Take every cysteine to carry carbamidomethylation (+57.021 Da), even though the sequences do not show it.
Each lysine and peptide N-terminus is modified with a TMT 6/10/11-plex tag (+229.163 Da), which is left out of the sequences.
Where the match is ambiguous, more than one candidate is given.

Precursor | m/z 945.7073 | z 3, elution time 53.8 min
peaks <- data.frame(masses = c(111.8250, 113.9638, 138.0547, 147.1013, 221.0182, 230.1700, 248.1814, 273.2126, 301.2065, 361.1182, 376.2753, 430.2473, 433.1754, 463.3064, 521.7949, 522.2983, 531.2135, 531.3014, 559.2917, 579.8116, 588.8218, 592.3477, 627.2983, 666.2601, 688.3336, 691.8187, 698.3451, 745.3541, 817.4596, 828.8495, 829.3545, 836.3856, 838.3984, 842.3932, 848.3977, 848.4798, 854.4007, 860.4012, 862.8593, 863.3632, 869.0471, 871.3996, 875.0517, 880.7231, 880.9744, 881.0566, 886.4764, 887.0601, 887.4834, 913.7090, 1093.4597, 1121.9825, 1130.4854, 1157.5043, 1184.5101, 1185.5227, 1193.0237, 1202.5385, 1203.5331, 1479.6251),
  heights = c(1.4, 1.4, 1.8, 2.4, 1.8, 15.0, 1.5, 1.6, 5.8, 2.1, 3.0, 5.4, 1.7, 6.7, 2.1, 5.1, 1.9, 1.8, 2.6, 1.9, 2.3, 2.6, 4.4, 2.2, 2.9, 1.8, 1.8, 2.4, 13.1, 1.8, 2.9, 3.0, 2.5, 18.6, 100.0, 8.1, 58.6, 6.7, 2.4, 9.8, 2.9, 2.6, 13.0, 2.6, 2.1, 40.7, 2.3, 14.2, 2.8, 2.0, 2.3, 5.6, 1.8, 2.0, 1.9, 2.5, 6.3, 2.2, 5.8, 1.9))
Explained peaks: 376.2753 -> y1+ +K | 463.3064 -> y2+ +S | 592.3477 -> y3+ +E | 817.4596 -> y5+ +PQ | 301.2065 -> b1+ +A | 430.2473 -> b2+ +E | 559.2917 -> b3+ +E | 688.3336 -> b4+ +E | 745.3541 -> b5+ +G | 886.4764 -> y6-H3PO4+ | 521.7949 -> y7-H3PO4++ | 871.3996 -> b7-H3PO4+ | 273.2126 -> a1+ | 531.3014 -> a3+ | 230.1700 -> intact tag
Assignment: AEEEGGS[+79.9663]EEEGS[+79.9663]DRS[+79.9663]PQESK (0.85); other (0.15)
Modifications: phosphorylation on S7, phosphorylation on S12 and phosphorylation on S15; Mass error: +0.9 ppm; Protein match: Neurofilament medium polypeptide (Nefm, P08553); Order taken from the database: G6-S15, P16-Q17

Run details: The analysed material came from Mus musculus. Conditions of this sample: method: TMT labelled, phosphopeptide enrichment, LC-MS/MS. The proteins underwent trypsin digestion. Fragmentation was carried out by HCD.